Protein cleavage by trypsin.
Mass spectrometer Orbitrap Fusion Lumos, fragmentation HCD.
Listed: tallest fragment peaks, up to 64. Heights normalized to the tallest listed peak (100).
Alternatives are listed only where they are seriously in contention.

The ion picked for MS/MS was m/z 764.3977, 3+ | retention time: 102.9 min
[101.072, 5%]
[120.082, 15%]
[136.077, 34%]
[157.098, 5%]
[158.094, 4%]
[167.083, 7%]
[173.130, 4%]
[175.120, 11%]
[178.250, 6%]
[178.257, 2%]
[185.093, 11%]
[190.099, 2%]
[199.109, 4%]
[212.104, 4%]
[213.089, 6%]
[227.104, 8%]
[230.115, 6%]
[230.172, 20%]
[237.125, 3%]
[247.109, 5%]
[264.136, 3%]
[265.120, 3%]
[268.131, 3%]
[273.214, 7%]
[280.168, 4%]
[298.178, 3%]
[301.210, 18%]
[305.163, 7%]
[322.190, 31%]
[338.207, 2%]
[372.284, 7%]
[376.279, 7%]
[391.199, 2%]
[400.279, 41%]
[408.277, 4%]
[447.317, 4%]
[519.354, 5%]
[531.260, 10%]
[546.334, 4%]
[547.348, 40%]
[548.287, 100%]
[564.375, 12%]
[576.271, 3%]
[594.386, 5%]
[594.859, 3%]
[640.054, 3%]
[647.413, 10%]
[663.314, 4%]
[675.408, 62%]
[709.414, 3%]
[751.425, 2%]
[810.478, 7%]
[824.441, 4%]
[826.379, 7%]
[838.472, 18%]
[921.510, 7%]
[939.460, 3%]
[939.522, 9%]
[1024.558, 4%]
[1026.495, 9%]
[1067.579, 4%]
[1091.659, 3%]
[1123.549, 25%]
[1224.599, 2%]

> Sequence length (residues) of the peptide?
Length: 17 residues.

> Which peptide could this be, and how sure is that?
* (+229.16)-AVFQYTQTPSIYDPEFR	almost certain

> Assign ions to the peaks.
101.072 immonium Q, 120.082 immonium F, 136.077 immonium Y, 157.098 int(PS-28), 158.094 y1-17, 167.083 int(PS-18), 175.120 y1, 185.093 int(PS), 199.109 int(TP), 212.104 int(TQ-18), 213.089 int(DP), 227.104 int(PE), 230.115 int(TQ), 230.172 whole tag, 237.125 int(YT-28), 247.109 int(YT-18), 265.120 int(YT), 273.214 a1, 280.168 int(PSI-18), 298.178 int(PSI), 301.210 b1, 305.163 y2-17, 322.190 y2, 372.284 a2, 400.279 b2, 519.354 a3, 531.260 y4-17, 547.348 b3, 548.287 y4, 576.271 int(PSIYD), 647.413 a4, 663.314 y5, 675.408 b4, 810.478 a5, 826.379 y6, 838.472 b5, 921.510 b6-18, 939.460 y7, 939.522 b6, 1026.495 y8, 1067.579 b7, 1123.549 y9, 1224.599 y10

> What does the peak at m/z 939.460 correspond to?
The peak at m/z 939.460 comes from y7, that is, the last 7 residues (IYDPEFR), charge 1+.

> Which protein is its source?
Superfamily I DNA/RNA helicase (Dhaf_0634, B8FV53), residues 125 to 141.

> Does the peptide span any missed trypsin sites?
None were missed.

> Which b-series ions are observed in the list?
b1, b2, b3, b4, b5, b6 and b7.